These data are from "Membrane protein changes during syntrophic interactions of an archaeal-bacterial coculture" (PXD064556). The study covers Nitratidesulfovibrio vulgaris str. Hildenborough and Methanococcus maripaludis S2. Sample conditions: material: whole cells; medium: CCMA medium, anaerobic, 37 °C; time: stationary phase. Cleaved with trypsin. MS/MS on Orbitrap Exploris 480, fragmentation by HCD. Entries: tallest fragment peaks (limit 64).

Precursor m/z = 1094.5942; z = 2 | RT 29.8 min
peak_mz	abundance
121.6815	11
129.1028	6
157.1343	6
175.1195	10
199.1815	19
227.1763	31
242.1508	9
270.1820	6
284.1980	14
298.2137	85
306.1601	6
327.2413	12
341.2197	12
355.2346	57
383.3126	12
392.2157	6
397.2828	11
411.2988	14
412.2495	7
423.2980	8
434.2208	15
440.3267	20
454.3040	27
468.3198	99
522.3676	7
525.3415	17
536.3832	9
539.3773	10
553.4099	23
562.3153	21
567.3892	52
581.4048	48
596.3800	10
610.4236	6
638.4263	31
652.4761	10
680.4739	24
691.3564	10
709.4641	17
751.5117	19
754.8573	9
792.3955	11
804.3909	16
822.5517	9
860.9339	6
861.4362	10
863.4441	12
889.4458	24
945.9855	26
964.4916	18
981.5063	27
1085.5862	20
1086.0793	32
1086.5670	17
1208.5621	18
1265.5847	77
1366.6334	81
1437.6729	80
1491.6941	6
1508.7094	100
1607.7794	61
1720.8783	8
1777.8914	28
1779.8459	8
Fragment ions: {"y1": 175.1195, "a2": 199.1815, "b2": 227.1763, "AIG internal": 242.1508, "GIV internal": 270.1820, "IGI internal": 284.1980, "b3": 298.2137, "y2": 306.1601, "GIVA internal": 341.2197, "IAIG internal": 355.2346, "b4": 411.2988, "y3": 434.2208, "a5": 440.3267, "b5": 468.3198, "a6": 553.4099, "y4": 562.3153, "b6": 581.4048, "a7": 652.4761, "b7": 680.4739, "y5": 691.3564, "b8": 751.5117, "y14^2": 754.8573, "y15^2": 804.3909, "b9": 822.5517, "y16^2": 860.9339, "y16^2 iso1": 861.4362, "y7": 863.4441, "y17^2": 889.4458, "y18^2": 945.9855, "y8": 964.4916, "y19^2": 981.5063, "precursor-H2O^2": 1085.5862, "precursor-NH3^2": 1086.0793, "y10": 1208.5621, "y11": 1265.5847, "y12": 1366.6334, "y13": 1437.6729, "y14-NH3": 1491.6941, "y14": 1508.7094, "y15": 1607.7794, "y17": 1777.8914}
Best candidate: LIAIGIVAATGDETATEKQMR, firm, 99%
Formula: C93H162N26O32S | Theoretical neutral mass: 2187.1569 Da | Error: +7.7 ppm | Matched intensity: 80% | From protein: Carboxymuconolactone decarboxylase-like domain-containing protein (MMP1156, Q6LY37) | Observed mass: 2187.174 Da | Stretches of unproven order: D12-E13, A15-T16